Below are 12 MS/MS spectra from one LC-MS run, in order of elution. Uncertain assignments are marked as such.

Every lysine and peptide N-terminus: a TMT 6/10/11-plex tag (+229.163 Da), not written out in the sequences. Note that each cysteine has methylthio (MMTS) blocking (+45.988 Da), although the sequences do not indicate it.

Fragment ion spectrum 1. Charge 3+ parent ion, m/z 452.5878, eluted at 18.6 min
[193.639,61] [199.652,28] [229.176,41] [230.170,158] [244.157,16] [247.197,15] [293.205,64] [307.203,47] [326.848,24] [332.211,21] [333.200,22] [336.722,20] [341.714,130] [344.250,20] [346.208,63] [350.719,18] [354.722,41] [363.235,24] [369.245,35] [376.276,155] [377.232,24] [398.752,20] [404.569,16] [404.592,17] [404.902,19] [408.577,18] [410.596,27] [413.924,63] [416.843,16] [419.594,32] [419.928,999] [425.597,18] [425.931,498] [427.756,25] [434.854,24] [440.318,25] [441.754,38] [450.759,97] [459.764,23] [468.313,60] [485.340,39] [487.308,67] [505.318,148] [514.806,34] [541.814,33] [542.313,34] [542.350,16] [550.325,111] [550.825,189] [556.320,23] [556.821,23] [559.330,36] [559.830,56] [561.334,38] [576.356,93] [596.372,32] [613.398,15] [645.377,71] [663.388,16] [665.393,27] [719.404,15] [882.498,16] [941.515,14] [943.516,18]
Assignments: [(376.276, "y1 +K"), (505.318, "y2 +E"), (576.356, "y3 +A"), (193.639, "b1²⁺ +R"), (485.340, "b2 +V"), (613.398, "b3 +Q"), (307.203, "b3²⁺"), (487.308, "y2-H2O"), (244.157, "y2-H2O²⁺"), (559.330, "y3-NH3"), (645.377, "y4-H3PO4"), (468.313, "b2-NH3"), (596.372, "b3-NH3"), (341.714, "b4-H3PO4²⁺"), (377.232, "b5-H3PO4²⁺"), (882.498, "b6-H3PO4"), (441.754, "b6-H3PO4²⁺"), (419.928, "p-H3PO4³⁺"), (230.170, "tag ion")]
Proposed peptides:
1) RVQS[Phospho]AEK (0.99)
Modifications: phosphorylation on S4
Calculated mass: 1354.7376 Da
Bonds covered: 6 of 6
Measured neutral mass: 1354.742 Da
Order not shown by the fragments: none

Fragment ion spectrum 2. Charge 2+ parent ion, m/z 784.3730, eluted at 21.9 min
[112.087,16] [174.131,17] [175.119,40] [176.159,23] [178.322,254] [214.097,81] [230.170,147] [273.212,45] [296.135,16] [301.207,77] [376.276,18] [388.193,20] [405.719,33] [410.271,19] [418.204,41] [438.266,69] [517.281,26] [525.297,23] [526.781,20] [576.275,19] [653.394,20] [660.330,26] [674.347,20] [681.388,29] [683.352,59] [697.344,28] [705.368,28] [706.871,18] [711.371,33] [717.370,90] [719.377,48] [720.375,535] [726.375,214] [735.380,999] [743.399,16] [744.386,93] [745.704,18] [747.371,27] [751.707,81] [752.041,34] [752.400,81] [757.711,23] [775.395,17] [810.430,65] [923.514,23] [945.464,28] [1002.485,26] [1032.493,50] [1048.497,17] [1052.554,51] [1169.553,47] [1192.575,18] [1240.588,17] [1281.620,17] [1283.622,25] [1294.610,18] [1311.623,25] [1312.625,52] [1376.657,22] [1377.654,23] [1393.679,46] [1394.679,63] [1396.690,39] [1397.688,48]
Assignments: [(175.119, "y1 +R"), (301.207, "b1 +A"), (438.266, "b2 +H"), (525.297, "b3 +S"), (681.388, "b5 +GV"), (810.430, "b6 +E"), (405.719, "b6²⁺"), (923.514, "b7 +L"), (1052.554, "b8 +E"), (526.781, "b8²⁺"), (418.204, "y4-H3PO4"), (660.330, "y6-H3PO4"), (945.464, "y9-H3PO4"), (1032.493, "y10-H3PO4"), (1169.553, "y11-H3PO4"), (273.212, "a1"), (410.271, "a2"), (653.394, "a5"), (735.380, "p-H3PO4²⁺"), (112.087, "immonium R-NH3"), (230.170, "tag ion")]
Proposed peptides:
1) AHSGVELES[Phospho]SSR (0.40)
2) AHSGVELESS[Phospho]SR (0.30)
3) AHSGVELESSS[Phospho]R (0.25)
The doubt is over which residue is modified.
Measured neutral mass: 1566.731 Da

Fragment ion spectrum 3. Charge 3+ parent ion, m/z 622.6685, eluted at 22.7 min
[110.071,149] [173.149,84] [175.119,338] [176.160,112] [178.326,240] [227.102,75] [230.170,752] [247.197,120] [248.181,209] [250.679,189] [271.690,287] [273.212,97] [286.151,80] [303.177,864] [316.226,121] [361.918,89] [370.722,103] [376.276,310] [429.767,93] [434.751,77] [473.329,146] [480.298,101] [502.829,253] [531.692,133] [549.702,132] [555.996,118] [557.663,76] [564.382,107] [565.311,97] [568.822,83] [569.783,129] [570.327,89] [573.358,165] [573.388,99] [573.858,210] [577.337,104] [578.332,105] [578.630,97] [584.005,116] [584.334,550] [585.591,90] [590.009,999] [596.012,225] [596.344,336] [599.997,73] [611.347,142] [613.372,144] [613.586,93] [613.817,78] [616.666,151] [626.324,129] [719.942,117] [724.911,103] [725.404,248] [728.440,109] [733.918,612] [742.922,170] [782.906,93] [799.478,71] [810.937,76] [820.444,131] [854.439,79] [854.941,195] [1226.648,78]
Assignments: [(175.119, "y1 +R"), (303.177, "y2 +Q"), (728.440, "y6"), (799.478, "y7 +A"), (271.690, "b2²⁺ +RR"), (569.783, "b7²⁺"), (626.324, "b8²⁺ +L"), (286.151, "y2-NH3"), (1226.648, "y11-H3PO4"), (370.722, "b4-H3PO4²⁺"), (434.751, "b5-H3PO4²⁺"), (577.337, "b8-H3PO4²⁺"), (590.009, "p-H3PO4³⁺"), (616.666, "p-H2O³⁺"), (230.170, "tag ion")]
Proposed peptides:
1) RRES[Phospho]QTALVVNQR (0.99)
Modifications: phosphorylation on S4
Calculated mass: 1864.9835 Da
Bonds covered: 6 of 12
Measured neutral mass: 1864.984 Da
Order not shown by the fragments: R1-R2, E3-T6, V9-N11

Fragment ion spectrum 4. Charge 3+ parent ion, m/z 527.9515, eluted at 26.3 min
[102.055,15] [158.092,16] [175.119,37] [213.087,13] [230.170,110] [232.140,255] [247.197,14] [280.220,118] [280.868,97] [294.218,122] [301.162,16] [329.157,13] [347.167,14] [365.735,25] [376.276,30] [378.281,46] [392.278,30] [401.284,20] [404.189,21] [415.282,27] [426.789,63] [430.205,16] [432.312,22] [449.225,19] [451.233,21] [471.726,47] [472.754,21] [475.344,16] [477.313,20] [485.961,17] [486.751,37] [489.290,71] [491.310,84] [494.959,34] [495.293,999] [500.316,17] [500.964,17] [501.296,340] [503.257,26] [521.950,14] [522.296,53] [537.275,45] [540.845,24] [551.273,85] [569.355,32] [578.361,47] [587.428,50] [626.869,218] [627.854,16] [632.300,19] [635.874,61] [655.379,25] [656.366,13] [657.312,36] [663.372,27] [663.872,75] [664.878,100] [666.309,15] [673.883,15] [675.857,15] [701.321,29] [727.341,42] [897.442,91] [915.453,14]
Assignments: [(175.119, "y1 +R"), (232.140, "y2 +G"), (347.167, "y3 +D"), (404.189, "y4 +G"), (503.257, "y5 +V"), (632.300, "y6 +E"), (587.428, "b1 +K"), (294.218, "b1²⁺"), (392.278, "b3²⁺ +PV"), (675.857, "b8²⁺"), (158.092, "y1-NH3"), (329.157, "y3-H2O"), (701.321, "y7-H3PO4"), (897.442, "y9-H3PO4"), (449.225, "y9-H3PO4²⁺"), (426.789, "b4-H3PO4²⁺"), (491.310, "b5-H3PO4²⁺"), (540.845, "b6-H3PO4²⁺"), (569.355, "b7-H3PO4²⁺"), (626.869, "b8-H3PO4²⁺"), (655.379, "b9-H3PO4²⁺"), (495.293, "p-H3PO4³⁺"), (521.950, "p-H2O³⁺"), (102.055, "immonium E"), (230.170, "tag ion")]
Proposed peptides:
1) KPVS[Phospho]EVGDGR (0.99)
Modifications: phosphorylation on S4
Calculated mass: 1580.8329 Da
Bonds covered: 8 of 9
Measured neutral mass: 1580.833 Da
Order not shown by the fragments: P2-V3

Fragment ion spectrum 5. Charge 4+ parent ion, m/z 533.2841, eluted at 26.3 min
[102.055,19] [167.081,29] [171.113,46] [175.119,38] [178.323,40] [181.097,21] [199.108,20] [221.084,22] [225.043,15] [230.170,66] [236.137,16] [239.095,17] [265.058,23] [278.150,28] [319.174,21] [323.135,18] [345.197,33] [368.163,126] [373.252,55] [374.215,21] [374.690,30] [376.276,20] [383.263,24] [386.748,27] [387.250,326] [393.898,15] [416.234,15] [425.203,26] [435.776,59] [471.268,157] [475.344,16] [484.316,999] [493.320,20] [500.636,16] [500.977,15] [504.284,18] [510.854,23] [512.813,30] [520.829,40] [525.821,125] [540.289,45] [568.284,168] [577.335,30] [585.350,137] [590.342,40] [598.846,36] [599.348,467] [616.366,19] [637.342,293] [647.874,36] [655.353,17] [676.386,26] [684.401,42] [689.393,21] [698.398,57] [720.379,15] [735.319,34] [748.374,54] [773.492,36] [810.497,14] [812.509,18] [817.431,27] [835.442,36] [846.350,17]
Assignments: [(175.119, "y1 +R"), (374.215, "y3 +QA"), (471.268, "y4 +P"), (236.137, "y4²⁺"), (735.319, "y6 +PS[Phospho]"), (368.163, "y6²⁺"), (345.197, "b1 +D"), (416.234, "b2 +A"), (773.492, "b3 +K"), (387.250, "b3²⁺"), (435.776, "b4²⁺ +P"), (599.348, "b7²⁺ +PTE"), (647.874, "b8²⁺ +P"), (698.398, "b9²⁺ +T"), (540.289, "y5-H3PO4"), (637.342, "y6-H3PO4"), (319.174, "y6-H3PO4²⁺"), (835.442, "y8-H3PO4"), (525.821, "b6-H2O²⁺"), (590.342, "b7-H2O²⁺"), (689.393, "b9-H2O²⁺"), (171.113, "int PT-CO"), (181.097, "int PT-H2O"), (199.108, "int PT"), (265.058, "int PS[Phospho]"), (425.203, "int PPTE"), (102.055, "immonium E"), (230.170, "tag ion")]
Proposed peptides:
1) DAKPPTEPTPS[Phospho]PQAR (0.90)
Modifications: phosphorylation on S11
Calculated mass: 2129.0924 Da
Bonds covered: 10 of 14
Measured neutral mass: 2129.107 Da
Order not shown by the fragments: P5-E7, P10-S11, Q13-A14

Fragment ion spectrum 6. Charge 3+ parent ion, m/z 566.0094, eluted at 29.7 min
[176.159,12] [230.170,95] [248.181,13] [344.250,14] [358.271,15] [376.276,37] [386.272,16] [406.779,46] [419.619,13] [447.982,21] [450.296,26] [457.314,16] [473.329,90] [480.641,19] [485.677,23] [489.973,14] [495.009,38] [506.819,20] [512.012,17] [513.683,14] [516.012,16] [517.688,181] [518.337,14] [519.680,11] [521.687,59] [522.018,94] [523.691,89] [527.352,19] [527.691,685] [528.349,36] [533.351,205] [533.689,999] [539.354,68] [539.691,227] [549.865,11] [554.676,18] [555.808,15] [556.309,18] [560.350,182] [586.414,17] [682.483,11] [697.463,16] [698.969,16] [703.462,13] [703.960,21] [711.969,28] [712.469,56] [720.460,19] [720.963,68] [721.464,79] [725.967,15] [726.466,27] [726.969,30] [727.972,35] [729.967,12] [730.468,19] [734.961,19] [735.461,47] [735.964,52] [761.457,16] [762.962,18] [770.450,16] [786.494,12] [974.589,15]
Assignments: [(376.276, "y1 +K"), (473.329, "y2 +P"), (586.414, "y3 +L"), (786.494, "y5 +AE"), (386.272, "b1 +R"), (555.808, "b5²⁺"), (406.779, "b3-H3PO4²⁺"), (506.819, "b5-H3PO4²⁺"), (533.351, "p-H3PO4³⁺"), (230.170, "tag ion"), (556.309, "b5²⁺ 13C")]
Proposed peptides:
1) RKS[Phospho]AELPK (0.90)
Modifications: phosphorylation on S3
Calculated mass: 1695.0053 Da
Bonds covered: 5 of 7
Measured neutral mass: 1695.006 Da
Order not shown by the fragments: K2-S3, A4-E5

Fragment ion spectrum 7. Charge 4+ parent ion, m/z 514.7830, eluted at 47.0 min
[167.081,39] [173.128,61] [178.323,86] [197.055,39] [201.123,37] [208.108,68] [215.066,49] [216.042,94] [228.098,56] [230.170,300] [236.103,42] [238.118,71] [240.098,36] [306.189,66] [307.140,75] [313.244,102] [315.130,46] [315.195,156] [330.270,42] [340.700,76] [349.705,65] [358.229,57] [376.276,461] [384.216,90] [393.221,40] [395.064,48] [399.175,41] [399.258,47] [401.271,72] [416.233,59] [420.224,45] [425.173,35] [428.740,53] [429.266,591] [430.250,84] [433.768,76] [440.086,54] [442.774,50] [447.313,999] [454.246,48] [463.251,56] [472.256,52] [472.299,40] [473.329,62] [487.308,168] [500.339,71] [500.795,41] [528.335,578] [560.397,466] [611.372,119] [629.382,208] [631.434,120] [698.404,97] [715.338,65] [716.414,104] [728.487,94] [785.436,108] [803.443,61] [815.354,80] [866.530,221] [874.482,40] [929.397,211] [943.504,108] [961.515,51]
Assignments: [(376.276, "y1 +K"), (447.313, "y2 +A"), (560.397, "y3 +L"), (631.434, "y4 +A"), (728.487, "y5 +P"), (358.229, "b2 +AG"), (429.266, "b3 +A"), (528.335, "b4 +V"), (629.382, "b5 +T"), (716.414, "b6 +S"), (803.443, "b7 +S"), (874.482, "b8 +A"), (961.515, "b9 +S"), (399.258, "y6-H3PO4²⁺"), (442.774, "y7-H3PO4²⁺"), (611.372, "b5-H2O"), (698.404, "b6-H2O"), (785.436, "b7-H2O"), (943.504, "b9-H2O"), (401.271, "a3"), (500.339, "a4"), (173.128, "int VT-CO"), (201.123, "int VT"), (230.170, "tag ion")]
Proposed peptides:
1) AGAVTSSASLSS[Phospho]PALAK (0.90)
2) AGAVTSSASLS[Phospho]SPALAK (0.05)
The doubt is over which residue is modified.
Modifications: phosphorylation on S12
Calculated mass: 2055.1019 Da
Bonds covered: 13 of 16
Measured neutral mass: 2055.103 Da
Order not shown by the fragments: A1-G2, L10-S12

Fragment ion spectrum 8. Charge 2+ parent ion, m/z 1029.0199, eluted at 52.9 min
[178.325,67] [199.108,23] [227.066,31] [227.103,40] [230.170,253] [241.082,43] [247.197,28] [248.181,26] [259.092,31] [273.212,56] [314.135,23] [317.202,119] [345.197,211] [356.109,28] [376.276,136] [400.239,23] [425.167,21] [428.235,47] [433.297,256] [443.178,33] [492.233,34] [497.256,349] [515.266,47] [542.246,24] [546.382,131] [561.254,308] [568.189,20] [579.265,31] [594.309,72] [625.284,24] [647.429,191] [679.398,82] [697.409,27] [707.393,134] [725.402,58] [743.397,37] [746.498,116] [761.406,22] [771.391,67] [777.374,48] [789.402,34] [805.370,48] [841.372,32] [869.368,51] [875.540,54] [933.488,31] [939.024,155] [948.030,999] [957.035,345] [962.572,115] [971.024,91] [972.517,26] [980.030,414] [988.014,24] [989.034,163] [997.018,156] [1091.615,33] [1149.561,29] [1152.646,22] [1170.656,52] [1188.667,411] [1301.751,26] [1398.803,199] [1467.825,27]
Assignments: [(376.276, "y1 +K"), (433.297, "y2 +G"), (546.382, "y3 +L"), (647.429, "y4 +T"), (746.498, "y5 +V"), (875.540, "y6 +E"), (962.572, "y7 +S"), (1091.615, "y8 +E"), (1188.667, "y9 +P"), (1301.751, "y10 +L"), (1398.803, "y11 +P"), (345.197, "b1 +D"), (492.233, "b2 +M[Oxidation]"), (869.368, "b5 +S[Phospho]PL"), (1170.656, "y9-H2O"), (1467.825, "y12-H3PO4"), (428.235, "b2-CH4SO"), (561.254, "b3-H3PO4"), (771.391, "b5-H3PO4"), (805.370, "b5-CH4SO"), (317.202, "a1"), (841.372, "a5"), (980.030, "p-H3PO4²⁺"), (997.018, "p-CH4SO²⁺"), (199.108, "int PE-CO"), (227.103, "int PE"), (314.135, "int PES"), (443.178, "int PESE"), (542.246, "int PESEV"), (230.170, "tag ion")]
Proposed peptides:
1) DM[Oxidation]S[Phospho]PLPESEVTLGK (0.99)
Modifications: oxidation on M2 and phosphorylation on S3
Calculated mass: 2056.0205 Da
Bonds covered: 13 of 13
Measured neutral mass: 2056.025 Da
Order not shown by the fragments: none

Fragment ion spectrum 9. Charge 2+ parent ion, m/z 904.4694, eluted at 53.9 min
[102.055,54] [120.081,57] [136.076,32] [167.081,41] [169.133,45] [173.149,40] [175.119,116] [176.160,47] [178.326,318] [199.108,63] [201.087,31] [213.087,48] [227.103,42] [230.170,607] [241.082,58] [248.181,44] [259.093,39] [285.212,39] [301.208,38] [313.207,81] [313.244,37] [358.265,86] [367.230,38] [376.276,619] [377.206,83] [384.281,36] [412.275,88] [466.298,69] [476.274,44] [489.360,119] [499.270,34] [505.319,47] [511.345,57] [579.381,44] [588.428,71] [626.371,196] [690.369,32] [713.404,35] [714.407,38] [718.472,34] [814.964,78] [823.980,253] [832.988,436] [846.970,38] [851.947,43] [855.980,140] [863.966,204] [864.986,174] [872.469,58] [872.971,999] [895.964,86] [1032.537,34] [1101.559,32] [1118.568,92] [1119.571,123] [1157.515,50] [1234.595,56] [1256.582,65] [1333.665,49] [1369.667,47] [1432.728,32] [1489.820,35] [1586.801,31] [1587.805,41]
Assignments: [(376.276, "y1 +K"), (489.360, "y2 +I"), (588.428, "y3 +V"), (1118.568, "y7"), (377.206, "b1 +M[Oxidation]"), (476.274, "b2 +V"), (690.369, "b4 +VD"), (358.265, "y1-H2O"), (412.275, "b2-CH4SO"), (511.345, "b3-CH4SO"), (626.371, "b4-CH4SO"), (713.404, "b5-CH4SO"), (872.469, "p-CH4SO²⁺"), (895.964, "p-NH3²⁺"), (102.055, "immonium E"), (136.076, "immonium Y"), (230.170, "tag ion"), (1119.571, "y7 13C")]
Proposed peptides:
1) M[Oxidation]VVDSAY[Phospho]EVIK (0.65)
2) M[Oxidation]VVDS[Phospho]AYEVIK (0.30)
The doubt is over which residue is modified.
Measured neutral mass: 1806.924 Da

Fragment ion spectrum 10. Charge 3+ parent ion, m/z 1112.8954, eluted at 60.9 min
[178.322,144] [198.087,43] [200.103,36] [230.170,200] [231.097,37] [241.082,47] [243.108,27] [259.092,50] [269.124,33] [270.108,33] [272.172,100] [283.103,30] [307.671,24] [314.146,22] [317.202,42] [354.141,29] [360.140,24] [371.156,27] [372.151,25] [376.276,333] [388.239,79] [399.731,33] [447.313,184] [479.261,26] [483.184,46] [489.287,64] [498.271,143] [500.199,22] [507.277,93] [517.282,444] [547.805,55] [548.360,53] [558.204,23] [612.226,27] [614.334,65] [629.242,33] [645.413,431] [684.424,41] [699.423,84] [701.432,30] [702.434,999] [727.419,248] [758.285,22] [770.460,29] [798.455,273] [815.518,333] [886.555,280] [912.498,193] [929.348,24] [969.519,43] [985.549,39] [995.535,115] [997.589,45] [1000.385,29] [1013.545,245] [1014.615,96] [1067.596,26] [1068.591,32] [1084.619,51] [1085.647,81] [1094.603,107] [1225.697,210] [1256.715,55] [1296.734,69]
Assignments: [(376.276, "y1 +K"), (447.313, "y2 +A"), (548.360, "y3 +T"), (645.413, "y4 +P"), (702.434, "y5 +G"), (815.518, "y6 +L"), (886.555, "y7 +A"), (1014.615, "y8 +Q"), (1085.647, "y9 +A"), (1256.715, "y11 +GN"), (317.202, "b1 +S"), (388.239, "b2 +A"), (517.282, "b3 +E"), (614.334, "b4 +P"), (727.419, "b5 +L"), (798.455, "b6 +A"), (912.498, "b7 +N"), (1013.545, "b8 +T"), (1225.697, "b10 +VL"), (1296.734, "b11 +A"), (684.424, "y5-H2O"), (997.589, "y8-NH3"), (995.535, "b8-H2O"), (1094.603, "b9-H2O"), (489.287, "a3"), (699.423, "a5"), (770.460, "a6"), (985.549, "a8"), (200.103, "int AQ"), (231.097, "int ET"), (241.082, "int EE-H2O"), (243.108, "int GNA"), (259.092, "int EE"), (314.146, "int NAQ"), (360.140, "int ETE"), (372.151, "int EGNA"), (230.170, "tag ion")]
Proposed peptides:
1) SAEPLANTVLAS[Phospho]ETEEEGNAQALGPTAK (0.55)
2) SAEPLANTVLASET[Phospho]EEEGNAQALGPTAK (0.40)
The doubt is over which residue is modified.
Measured neutral mass: 3335.664 Da

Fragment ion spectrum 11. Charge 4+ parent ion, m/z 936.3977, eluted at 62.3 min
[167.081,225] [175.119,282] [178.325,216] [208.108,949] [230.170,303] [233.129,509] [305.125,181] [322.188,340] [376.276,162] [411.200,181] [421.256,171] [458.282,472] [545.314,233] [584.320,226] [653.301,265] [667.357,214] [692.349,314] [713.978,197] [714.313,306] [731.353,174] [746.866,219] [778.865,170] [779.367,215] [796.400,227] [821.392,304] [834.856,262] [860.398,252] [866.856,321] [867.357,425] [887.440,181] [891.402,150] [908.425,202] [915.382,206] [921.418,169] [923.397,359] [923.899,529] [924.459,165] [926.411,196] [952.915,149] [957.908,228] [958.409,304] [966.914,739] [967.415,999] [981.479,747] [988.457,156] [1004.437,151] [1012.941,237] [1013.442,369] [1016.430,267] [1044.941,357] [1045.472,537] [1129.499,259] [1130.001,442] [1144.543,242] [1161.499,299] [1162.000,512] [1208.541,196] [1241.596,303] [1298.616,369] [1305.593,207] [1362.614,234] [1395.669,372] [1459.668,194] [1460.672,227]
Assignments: [(175.119, "y1 +R"), (322.188, "y2 +F"), (421.256, "y3 +V"), (584.320, "y4 +Y"), (731.353, "y5 +M[Oxidation]"), (860.398, "y6 +E"), (988.457, "y7 +Q"), (1045.472, "y8 +G"), (1208.541, "y9 +Y"), (1305.593, "y10 +P"), (653.301, "y10²⁺"), (1362.614, "y11 +G"), (1459.668, "y12 +P"), (778.865, "y13²⁺ +P"), (458.282, "b2 +LD"), (545.314, "b3 +S"), (692.349, "b4 +M[Oxidation]"), (821.392, "b5 +E"), (908.425, "b6 +S"), (866.856, "b13²⁺"), (923.397, "b14²⁺ +L"), (966.914, "b15²⁺ +S"), (667.357, "y5-CH4SO"), (796.400, "y6-CH4SO"), (924.459, "y7-CH4SO"), (981.479, "y8-CH4SO"), (1144.543, "y9-CH4SO"), (1241.596, "y10-CH4SO"), (1298.616, "y11-CH4SO"), (1395.669, "y12-CH4SO"), (746.866, "y13-CH4SO²⁺"), (957.908, "b15-H2O²⁺"), (958.409, "b15-NH3²⁺"), (1044.941, "b17-H3PO4²⁺"), (230.170, "tag ion"), (779.367, "y13²⁺ 13C"), (867.357, "b13²⁺ 13C"), (923.899, "b14²⁺ 13C"), (967.415, "b15²⁺ 13C"), (1460.672, "y12 13C")]
Proposed peptides:
1) LDSM[Oxidation]ESSETSCRDLSSS[Phospho]PPGPYGQEM[Oxidation]YVFR (0.85)
2) LDSM[Oxidation]ESSETSCRDLSS[Phospho]SPPGPYGQEM[Oxidation]YVFR (0.10)
The doubt is over which residue is modified.
Modifications: oxidation on M4, phosphorylation on S17 and oxidation on M26
Calculated mass: 3741.5547 Da
Bonds covered: 21 of 29
Measured neutral mass: 3741.562 Da
Order not shown by the fragments: L1-D2, S7-D13, S16-S17

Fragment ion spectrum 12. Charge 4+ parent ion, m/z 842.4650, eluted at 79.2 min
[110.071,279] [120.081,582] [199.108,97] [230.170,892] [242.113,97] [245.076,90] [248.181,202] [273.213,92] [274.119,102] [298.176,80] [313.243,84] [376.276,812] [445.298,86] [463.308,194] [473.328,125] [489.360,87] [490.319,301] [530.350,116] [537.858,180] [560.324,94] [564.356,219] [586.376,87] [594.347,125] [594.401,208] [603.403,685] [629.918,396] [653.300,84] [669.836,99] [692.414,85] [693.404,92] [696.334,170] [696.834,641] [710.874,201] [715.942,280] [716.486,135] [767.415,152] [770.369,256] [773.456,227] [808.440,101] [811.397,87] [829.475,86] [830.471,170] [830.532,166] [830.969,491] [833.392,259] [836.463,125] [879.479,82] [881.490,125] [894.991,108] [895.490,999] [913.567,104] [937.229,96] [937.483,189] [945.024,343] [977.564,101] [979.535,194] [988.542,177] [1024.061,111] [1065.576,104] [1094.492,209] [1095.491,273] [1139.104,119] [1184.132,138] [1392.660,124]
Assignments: [(376.276, "y1 +K"), (490.319, "y2 +N"), (603.403, "y3 +L"), (716.486, "y4 +I"), (830.532, "y5 +N"), (537.858, "b5²⁺"), (594.401, "b6²⁺ +L"), (629.918, "b7²⁺ +A"), (715.942, "b9²⁺ +GD"), (773.456, "b10²⁺ +D"), (586.376, "y3-NH3"), (830.471, "b11-NH3²⁺"), (894.991, "b12-NH3²⁺"), (120.081, "immonium F"), (230.170, "tag ion")]
Proposed peptides:
1) KLFVQLAGDDMEVSATELMNILNK (0.90)
Modifications: only the fixed ones
Calculated mass: 3365.8547 Da
Bonds covered: 10 of 23
Measured neutral mass: 3365.831 Da
Order not shown by the fragments: K1-Q5, G8-D9, M11-M19

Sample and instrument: Derived from Mus musculus. Tissue proteins extracted, trypsin digested, TMT 10-plex labeled and pooled; acetyl-lysine immunoaffinity enrichment, then TiO2 phosphopeptide enrichment of flow-through; 2D nanoLC-MS/MS on Dionex UltiMate 3000 with Orbitrap Fusion Lumos, MS2 quantification. Recorded for this sample: strain: C57BL/6J; material: quadriceps muscle; extract: TiO2 phosphopeptide enrichment (acetyl-lysine flow-through); sex: male; mixed groups: young, aged, aged + Corylin, pooled reference. Protease for the digest: trypsin. Data acquired on Orbitrap Fusion Lumos.